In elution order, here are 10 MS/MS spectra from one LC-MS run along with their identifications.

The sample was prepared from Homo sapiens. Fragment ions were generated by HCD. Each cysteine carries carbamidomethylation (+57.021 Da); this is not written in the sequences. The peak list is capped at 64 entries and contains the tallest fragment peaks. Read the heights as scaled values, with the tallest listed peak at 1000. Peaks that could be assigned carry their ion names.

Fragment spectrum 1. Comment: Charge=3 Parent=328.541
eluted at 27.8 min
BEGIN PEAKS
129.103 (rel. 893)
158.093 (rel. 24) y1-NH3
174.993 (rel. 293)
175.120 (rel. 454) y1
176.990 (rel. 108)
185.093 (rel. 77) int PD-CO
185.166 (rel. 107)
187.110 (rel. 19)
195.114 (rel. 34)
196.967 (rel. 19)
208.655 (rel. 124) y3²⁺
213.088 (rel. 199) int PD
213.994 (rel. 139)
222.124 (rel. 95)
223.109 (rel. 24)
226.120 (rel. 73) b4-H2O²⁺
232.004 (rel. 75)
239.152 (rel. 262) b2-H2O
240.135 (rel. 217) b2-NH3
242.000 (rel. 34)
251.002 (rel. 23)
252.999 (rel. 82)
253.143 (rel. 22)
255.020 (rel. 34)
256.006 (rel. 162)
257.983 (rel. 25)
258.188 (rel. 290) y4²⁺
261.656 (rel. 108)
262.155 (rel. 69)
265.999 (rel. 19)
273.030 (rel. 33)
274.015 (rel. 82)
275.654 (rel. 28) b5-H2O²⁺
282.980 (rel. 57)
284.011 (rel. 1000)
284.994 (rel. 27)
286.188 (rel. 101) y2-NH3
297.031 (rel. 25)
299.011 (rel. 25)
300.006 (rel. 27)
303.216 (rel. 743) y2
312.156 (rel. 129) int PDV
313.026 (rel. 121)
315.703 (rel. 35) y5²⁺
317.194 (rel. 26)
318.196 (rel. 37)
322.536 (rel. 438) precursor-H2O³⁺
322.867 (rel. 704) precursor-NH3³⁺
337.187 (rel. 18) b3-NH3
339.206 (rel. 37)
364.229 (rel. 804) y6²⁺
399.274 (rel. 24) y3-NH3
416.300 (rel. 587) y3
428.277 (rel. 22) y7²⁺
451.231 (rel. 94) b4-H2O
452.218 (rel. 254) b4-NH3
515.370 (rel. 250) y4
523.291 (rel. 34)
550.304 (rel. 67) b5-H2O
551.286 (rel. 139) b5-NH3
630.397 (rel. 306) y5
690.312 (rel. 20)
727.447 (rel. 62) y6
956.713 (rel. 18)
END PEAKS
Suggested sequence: QKPDVIKR [secure]
Protein: Centrosomal protein of 85 kDa (CEP85, Q6P2H3)
Taxon: Homo sapiens
Order not shown by the fragments: none

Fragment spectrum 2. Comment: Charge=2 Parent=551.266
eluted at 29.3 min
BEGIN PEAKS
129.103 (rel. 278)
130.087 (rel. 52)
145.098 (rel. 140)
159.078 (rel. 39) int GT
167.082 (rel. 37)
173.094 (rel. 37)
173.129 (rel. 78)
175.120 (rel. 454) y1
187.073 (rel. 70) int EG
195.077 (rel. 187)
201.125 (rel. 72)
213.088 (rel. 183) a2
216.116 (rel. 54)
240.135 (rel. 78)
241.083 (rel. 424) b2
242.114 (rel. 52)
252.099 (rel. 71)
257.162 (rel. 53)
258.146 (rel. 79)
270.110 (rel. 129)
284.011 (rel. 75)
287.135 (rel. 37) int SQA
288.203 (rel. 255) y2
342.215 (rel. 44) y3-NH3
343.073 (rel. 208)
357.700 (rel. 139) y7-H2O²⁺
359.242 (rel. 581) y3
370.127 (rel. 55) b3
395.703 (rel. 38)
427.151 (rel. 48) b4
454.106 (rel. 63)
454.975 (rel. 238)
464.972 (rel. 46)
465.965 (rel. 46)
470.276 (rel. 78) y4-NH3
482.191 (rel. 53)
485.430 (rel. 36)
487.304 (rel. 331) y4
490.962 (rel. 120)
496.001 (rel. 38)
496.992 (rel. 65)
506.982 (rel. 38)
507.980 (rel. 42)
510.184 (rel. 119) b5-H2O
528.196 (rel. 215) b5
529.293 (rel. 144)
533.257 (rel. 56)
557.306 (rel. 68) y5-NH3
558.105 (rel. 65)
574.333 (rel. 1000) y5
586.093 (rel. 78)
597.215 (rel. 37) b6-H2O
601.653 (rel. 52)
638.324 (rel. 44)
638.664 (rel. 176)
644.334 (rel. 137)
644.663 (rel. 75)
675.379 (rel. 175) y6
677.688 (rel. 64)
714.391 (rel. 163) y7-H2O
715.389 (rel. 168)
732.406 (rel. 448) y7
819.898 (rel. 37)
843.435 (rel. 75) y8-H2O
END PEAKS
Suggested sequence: [Gln->pyro-Glu]-QEEGTSQALR [secure]
Protein: Centrosomal protein of 85 kDa (CEP85, Q6P2H3)
Taxon: Homo sapiens
Order not shown by the fragments: Q1-E2

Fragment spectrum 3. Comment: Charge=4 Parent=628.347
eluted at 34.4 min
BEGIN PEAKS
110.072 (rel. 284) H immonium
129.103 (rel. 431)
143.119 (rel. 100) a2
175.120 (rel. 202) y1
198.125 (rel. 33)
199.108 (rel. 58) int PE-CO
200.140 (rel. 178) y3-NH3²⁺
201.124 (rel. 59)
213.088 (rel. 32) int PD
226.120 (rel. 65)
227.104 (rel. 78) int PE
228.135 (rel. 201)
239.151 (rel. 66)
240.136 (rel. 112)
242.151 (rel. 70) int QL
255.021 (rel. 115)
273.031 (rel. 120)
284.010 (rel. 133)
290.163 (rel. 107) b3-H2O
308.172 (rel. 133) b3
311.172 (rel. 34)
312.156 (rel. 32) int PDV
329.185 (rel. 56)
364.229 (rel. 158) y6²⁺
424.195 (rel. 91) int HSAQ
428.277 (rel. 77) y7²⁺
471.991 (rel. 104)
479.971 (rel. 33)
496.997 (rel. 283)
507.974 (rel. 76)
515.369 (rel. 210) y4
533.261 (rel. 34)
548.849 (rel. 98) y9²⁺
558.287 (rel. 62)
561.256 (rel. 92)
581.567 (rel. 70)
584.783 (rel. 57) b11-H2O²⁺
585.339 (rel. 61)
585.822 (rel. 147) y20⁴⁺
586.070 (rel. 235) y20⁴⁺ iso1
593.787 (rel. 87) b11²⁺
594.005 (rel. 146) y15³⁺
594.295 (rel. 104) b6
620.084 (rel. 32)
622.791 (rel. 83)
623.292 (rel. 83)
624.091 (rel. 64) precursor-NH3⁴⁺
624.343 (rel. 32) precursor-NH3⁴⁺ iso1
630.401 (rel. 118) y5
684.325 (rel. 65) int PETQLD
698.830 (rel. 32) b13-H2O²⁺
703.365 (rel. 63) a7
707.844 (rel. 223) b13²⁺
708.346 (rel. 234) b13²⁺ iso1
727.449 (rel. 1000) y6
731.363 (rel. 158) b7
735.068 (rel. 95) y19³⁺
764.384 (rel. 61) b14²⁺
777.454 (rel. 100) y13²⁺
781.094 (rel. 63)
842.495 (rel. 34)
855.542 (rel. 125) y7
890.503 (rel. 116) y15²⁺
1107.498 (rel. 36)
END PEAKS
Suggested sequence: GIHSAQHPETQLDLQKPDVIKR [secure]
Protein: Centrosomal protein of 85 kDa (CEP85, Q6P2H3)
Taxon: Homo sapiens
Order not shown by the fragments: G1-I2, S4-Q6, P8-E9, T10-Q11, L12-D13, V19-K21

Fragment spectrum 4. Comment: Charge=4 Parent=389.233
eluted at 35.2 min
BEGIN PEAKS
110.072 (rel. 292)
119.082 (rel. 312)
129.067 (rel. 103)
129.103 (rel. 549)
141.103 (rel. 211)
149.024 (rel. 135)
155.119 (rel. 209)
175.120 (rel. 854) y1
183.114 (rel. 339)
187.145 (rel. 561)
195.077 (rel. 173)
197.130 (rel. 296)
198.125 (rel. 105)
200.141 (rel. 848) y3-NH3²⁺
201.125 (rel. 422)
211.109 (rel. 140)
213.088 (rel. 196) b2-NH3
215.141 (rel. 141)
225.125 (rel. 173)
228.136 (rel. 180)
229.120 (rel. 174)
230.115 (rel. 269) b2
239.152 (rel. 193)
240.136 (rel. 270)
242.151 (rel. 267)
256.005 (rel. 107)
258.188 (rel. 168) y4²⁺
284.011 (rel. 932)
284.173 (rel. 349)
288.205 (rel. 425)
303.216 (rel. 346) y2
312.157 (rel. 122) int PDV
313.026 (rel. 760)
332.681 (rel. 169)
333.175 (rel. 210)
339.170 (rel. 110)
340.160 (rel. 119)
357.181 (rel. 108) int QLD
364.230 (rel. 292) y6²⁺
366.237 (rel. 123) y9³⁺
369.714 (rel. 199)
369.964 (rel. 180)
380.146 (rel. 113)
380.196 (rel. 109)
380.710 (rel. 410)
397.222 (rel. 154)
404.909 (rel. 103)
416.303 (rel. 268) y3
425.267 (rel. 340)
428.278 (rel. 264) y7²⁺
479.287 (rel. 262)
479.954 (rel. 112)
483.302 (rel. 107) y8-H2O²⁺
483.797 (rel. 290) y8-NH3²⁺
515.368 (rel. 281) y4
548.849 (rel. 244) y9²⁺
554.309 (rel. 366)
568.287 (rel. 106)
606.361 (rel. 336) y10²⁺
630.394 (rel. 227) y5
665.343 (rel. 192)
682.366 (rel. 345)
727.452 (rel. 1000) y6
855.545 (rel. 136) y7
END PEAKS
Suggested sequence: TQLDLQKPDVIKR [secure]
Protein: Centrosomal protein of 85 kDa (CEP85, Q6P2H3)
Taxon: Homo sapiens
Order not shown by the fragments: T1-Q2, L5-Q6

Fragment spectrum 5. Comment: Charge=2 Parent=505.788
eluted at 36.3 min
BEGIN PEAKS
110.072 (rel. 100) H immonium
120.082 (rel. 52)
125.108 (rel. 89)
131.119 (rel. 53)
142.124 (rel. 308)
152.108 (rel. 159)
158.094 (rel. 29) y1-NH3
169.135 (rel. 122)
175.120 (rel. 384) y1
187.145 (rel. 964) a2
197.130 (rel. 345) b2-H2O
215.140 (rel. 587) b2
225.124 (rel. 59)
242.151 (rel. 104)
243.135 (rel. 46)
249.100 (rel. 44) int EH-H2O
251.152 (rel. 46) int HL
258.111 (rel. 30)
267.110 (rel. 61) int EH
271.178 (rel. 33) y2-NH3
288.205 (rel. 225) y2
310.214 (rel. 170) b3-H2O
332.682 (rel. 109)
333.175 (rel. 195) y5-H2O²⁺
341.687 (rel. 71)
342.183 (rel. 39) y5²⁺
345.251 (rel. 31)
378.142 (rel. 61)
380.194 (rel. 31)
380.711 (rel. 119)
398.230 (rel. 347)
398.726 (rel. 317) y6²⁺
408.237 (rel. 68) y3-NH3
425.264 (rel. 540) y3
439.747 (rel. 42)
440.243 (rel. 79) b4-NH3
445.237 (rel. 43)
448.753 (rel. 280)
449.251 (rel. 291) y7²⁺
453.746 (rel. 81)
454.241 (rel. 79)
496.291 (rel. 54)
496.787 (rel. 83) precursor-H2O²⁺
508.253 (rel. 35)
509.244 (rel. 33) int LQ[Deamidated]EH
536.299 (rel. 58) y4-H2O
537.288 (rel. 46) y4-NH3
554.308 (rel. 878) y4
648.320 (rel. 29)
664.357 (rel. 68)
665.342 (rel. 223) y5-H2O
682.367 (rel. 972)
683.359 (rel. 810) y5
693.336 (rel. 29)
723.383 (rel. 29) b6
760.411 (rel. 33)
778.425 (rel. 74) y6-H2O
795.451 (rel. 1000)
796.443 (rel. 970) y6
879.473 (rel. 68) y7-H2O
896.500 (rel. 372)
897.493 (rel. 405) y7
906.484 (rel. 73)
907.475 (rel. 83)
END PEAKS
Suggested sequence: LTLQ[Deamidated]EHLR [secure]
Protein: Centrosomal protein of 85 kDa (CEP85, Q6P2H3)
Taxon: Homo sapiens
Order not shown by the fragments: none

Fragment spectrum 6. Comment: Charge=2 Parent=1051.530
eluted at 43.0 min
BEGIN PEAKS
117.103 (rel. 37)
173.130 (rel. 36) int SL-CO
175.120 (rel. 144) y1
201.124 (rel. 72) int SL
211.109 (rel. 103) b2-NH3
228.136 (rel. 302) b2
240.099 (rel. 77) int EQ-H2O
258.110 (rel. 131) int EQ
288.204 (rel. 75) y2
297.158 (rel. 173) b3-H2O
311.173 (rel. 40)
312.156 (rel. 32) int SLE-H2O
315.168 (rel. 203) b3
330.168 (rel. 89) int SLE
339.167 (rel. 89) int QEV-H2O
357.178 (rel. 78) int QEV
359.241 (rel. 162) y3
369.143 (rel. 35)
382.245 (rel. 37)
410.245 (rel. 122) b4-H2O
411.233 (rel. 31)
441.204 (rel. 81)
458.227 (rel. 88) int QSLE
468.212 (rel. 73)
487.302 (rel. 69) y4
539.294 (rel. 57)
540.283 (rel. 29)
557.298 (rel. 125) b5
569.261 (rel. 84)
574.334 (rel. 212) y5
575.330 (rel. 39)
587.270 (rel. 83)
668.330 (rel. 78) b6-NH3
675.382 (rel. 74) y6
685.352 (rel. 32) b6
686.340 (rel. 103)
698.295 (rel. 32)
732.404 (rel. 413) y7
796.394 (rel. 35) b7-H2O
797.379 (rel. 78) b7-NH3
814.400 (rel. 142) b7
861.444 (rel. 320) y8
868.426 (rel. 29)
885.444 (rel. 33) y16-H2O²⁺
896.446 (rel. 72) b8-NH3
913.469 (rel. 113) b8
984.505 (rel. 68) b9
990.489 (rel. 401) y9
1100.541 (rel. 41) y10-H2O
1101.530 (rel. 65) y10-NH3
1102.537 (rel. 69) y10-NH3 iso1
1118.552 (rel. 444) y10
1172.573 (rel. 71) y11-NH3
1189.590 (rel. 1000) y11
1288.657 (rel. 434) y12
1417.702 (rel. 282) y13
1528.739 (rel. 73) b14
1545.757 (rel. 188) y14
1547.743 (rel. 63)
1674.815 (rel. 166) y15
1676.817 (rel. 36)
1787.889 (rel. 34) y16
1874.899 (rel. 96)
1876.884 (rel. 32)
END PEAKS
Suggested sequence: VQSLEQEVAQEEGTSQALR [secure]
Protein: Centrosomal protein of 85 kDa (CEP85, Q6P2H3)
Taxon: Homo sapiens
Order not shown by the fragments: V1-Q2

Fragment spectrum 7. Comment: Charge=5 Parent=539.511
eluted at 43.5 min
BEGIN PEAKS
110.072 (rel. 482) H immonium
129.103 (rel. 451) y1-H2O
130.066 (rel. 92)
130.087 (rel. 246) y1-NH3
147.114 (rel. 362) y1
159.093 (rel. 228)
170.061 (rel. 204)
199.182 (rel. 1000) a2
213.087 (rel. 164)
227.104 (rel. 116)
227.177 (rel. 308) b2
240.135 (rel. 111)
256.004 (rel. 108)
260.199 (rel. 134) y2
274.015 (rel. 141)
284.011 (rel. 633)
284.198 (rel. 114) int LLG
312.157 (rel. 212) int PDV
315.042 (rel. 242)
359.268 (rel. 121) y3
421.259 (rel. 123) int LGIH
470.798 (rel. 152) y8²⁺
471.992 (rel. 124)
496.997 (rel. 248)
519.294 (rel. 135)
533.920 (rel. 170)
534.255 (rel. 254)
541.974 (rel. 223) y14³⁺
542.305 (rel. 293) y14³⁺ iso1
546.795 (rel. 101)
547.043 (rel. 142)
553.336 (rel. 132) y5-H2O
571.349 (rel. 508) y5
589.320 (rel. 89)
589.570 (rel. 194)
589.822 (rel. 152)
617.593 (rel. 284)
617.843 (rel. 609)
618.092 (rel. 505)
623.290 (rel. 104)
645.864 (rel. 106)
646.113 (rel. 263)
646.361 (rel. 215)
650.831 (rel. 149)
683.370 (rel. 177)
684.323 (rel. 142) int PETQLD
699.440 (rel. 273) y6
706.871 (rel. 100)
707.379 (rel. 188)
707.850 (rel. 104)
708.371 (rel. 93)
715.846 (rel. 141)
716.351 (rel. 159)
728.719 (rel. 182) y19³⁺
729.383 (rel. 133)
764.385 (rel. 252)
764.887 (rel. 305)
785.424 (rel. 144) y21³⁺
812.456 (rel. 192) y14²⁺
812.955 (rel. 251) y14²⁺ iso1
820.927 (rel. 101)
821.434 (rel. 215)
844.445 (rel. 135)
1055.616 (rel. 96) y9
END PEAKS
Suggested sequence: LLLGIHSAQHPETQLDLQKPDVIK [probable]
Protein: Centrosomal protein of 85 kDa (CEP85, Q6P2H3)
Taxon: Homo sapiens
Order not shown by the fragments: G4-I5, H6-H10, P11-L15, L17-Q18, P20-D21

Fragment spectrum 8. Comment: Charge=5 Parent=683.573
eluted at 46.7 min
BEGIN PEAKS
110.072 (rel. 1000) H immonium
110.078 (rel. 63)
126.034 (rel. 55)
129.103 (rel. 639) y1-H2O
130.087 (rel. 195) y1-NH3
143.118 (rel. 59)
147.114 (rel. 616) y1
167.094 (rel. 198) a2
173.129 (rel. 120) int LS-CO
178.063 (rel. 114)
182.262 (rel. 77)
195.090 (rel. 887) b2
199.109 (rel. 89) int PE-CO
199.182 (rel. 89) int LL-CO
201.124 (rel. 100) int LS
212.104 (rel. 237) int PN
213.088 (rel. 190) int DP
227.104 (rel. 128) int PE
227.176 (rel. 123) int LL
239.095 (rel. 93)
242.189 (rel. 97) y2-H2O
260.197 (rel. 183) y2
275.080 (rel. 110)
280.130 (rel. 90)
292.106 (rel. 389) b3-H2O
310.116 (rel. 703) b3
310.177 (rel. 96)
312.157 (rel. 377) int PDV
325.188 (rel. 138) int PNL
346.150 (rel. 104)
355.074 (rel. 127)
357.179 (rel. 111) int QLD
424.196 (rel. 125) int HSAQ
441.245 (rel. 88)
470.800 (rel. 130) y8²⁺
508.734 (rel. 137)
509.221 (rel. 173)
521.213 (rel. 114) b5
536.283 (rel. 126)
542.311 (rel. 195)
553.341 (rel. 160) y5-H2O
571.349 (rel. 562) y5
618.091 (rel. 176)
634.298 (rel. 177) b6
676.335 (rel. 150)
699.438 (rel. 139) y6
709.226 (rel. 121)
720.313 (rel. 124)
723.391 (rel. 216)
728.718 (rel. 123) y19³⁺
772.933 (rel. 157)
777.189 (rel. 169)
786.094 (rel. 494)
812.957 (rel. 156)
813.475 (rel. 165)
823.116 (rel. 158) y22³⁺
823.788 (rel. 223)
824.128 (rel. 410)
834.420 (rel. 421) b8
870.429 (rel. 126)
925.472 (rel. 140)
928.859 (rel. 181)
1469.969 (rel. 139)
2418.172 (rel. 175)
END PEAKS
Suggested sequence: GHDPNLSLLLGIHSAQHPETQLDLQKPDVIK [probable]
Protein: Centrosomal protein of 85 kDa (CEP85, Q6P2H3)
Taxon: Homo sapiens
Order not shown by the fragments: G1-H2, P4-N5, S7-L8, L10-I12, H13-D23, L24-Q25, P27-V29

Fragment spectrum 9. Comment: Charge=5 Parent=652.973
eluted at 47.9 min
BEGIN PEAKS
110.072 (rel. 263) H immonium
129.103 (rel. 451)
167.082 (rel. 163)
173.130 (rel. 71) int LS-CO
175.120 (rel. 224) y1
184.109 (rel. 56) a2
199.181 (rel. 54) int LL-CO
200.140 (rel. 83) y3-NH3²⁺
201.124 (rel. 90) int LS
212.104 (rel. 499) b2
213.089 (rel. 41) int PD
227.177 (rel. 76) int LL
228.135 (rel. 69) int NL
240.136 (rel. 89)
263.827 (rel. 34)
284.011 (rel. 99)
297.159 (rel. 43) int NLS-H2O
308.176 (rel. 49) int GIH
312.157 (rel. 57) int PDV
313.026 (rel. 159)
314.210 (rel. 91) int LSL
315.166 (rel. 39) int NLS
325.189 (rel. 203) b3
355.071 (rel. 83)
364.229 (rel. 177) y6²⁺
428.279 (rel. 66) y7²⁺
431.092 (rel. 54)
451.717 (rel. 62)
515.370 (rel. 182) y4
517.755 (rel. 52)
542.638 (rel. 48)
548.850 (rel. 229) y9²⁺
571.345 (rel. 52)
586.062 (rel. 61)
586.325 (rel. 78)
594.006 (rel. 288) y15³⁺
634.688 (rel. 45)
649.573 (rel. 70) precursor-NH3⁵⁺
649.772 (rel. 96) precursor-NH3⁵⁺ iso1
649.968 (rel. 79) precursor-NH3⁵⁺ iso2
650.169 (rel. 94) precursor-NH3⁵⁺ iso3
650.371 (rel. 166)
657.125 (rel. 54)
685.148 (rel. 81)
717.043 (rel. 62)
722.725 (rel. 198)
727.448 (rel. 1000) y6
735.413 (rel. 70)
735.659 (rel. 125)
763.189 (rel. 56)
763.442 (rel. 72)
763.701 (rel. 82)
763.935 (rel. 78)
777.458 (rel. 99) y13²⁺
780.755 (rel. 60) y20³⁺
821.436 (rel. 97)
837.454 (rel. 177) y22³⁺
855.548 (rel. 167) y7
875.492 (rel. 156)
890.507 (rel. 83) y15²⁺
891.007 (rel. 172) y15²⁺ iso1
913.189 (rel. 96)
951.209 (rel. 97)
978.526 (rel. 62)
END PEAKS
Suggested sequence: PNLSLLLGIHSAQHPETQLDLQKPDVIKR [probable]
Protein: Centrosomal protein of 85 kDa (CEP85, Q6P2H3)
Taxon: Homo sapiens
Order not shown by the fragments: P1-N2, S4-L7, G8-I9, H10-H14, P15-E16, T17-D20, L21-Q22, P24-D25, V26-K28

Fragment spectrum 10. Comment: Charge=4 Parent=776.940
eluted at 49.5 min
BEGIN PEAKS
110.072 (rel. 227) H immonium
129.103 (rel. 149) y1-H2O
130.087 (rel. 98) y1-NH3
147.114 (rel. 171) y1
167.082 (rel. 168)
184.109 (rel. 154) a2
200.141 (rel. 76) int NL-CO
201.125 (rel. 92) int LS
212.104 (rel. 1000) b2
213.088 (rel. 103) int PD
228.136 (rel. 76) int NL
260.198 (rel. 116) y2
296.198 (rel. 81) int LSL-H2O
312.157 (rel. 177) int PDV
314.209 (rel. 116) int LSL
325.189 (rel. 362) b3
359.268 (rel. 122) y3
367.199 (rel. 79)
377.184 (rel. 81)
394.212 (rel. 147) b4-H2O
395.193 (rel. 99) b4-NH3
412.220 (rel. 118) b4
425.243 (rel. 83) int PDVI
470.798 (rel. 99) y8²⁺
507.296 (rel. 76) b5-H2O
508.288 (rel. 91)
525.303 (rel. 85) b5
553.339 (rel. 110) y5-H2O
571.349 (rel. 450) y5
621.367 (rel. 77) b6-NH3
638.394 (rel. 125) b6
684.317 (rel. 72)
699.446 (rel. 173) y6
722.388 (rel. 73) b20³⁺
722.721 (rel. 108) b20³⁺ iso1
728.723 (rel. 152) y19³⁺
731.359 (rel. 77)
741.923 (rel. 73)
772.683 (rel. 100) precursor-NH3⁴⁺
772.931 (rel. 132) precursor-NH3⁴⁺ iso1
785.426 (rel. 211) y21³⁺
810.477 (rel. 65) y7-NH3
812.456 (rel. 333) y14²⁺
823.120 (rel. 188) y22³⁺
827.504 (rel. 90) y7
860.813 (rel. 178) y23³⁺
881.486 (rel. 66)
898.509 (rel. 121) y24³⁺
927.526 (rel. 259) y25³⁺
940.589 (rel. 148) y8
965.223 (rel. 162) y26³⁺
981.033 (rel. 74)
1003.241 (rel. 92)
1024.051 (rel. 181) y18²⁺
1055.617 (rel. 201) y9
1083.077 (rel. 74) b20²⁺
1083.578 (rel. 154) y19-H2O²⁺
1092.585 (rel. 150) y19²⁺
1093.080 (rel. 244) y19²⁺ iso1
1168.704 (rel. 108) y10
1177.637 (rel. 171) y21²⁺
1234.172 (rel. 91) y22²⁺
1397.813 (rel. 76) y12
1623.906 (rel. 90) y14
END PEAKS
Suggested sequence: PNLSLLLGIHSAQHPETQLDLQKPDVIK [secure]
Protein: Centrosomal protein of 85 kDa (CEP85, Q6P2H3)
Taxon: Homo sapiens
Order not shown by the fragments: P1-N2, G8-I9, S11-H14, P15-E16, T17-Q18, P24-D25